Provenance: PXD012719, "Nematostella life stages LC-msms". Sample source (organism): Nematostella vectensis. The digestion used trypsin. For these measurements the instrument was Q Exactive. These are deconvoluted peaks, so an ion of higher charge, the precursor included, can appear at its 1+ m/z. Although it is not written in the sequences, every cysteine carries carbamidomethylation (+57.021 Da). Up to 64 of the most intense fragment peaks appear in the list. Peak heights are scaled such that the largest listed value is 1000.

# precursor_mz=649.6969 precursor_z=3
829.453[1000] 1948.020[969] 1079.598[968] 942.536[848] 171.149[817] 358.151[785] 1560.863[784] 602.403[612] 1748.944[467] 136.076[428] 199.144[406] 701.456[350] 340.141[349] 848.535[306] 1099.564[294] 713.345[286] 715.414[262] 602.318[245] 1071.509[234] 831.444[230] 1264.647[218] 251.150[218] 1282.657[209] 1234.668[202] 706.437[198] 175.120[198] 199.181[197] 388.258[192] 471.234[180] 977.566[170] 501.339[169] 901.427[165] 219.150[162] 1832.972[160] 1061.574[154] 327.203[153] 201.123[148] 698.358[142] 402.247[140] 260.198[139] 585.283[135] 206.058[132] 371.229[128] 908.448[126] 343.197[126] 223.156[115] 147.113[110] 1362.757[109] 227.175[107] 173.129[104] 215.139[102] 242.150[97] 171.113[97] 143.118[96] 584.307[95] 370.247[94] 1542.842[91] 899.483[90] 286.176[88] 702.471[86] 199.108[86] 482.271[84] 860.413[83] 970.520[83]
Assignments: 147.113 is y1 | 260.198 is y2 | 388.258 is y3 | 501.339 is y4 | 701.456 is y6 | 977.566 is y8 | 1234.668 is y11 | 1362.757 is y12 | 1560.863 is y14 | 1748.944 is y16 | 199.144 is b2 | 286.176 is b3 | 899.483 is b9 | 970.520 is b10 | 1099.564 is b11 | 370.247 is y3-H2O | 371.229 is y3-NH3 | 1542.842 is y14-H2O | 171.149 is a2 | 327.203 is int(PTK) | 343.197 is int(TIQ) | 584.307 is int(PTKDAA)
Top hit: VVSTPTKDAAEFVTIQLK (confidence 0.99)
Bonds covered: 13 of 17
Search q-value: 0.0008
From protein: Vitellogenin (NEMVEDRAFT_v1g205229, A7S177)
Taxon: Nematostella vectensis
Measured neutral mass: 1946.069 Da
Cleavage: one end was not made by the enzyme
Order not fixed by the main ion series: P5-T6, D8-A9, V13-T14